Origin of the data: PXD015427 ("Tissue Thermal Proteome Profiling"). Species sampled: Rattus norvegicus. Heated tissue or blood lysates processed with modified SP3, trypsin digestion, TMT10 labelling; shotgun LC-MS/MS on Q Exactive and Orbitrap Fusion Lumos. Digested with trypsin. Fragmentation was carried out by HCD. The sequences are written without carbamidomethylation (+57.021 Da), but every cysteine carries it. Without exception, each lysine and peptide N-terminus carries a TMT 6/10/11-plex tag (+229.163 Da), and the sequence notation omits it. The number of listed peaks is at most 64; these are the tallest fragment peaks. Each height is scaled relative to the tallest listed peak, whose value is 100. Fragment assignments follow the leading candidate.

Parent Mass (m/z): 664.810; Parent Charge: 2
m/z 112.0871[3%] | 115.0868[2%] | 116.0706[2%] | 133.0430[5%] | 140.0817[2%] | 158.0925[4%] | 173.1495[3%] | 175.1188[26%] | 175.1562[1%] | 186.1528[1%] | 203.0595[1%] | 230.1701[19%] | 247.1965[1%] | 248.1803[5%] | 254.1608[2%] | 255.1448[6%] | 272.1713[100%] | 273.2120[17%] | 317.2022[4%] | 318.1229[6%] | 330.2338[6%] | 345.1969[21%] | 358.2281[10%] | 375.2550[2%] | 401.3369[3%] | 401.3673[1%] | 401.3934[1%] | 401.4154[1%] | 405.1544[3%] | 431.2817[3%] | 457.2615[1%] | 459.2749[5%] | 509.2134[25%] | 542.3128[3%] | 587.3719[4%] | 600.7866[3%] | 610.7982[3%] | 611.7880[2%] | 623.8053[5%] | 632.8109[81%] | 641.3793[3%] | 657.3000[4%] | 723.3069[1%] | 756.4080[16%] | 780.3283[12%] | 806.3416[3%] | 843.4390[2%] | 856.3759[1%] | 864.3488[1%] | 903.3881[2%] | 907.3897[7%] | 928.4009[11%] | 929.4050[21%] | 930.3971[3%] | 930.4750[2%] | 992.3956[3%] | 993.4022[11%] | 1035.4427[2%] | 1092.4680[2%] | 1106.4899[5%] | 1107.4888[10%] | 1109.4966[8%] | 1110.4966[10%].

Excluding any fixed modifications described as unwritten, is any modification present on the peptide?
Yes. Present: oxidation on M3.

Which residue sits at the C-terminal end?
Arginine, i.e. R.

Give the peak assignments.
prec-CH4SO++ = 632.8109, y1 = 175.1188, y4 = 509.2134, intact tag = 230.1701, b5-CH4SO = 756.4080, b1 = 358.2281, y8-CH4SO = 907.3897, a1 = 330.2338, y2-NH3 = 318.1229, b2 = 459.2749, immonium C(cam) = 133.0430, y1-NH3 = 158.0925, a2 = 431.2817, b4-CH4SO = 641.3793, immonium R-NH3 = 112.0871, b3-CH4SO = 542.3128, y7-CH4SO = 806.3416, y3-NH3 = 405.1544, b6-CH4SO = 843.4390, b7-CH4SO = 930.4750, y6 = 723.3069

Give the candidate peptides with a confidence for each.
1) QTM(ox)VDSSCR	99%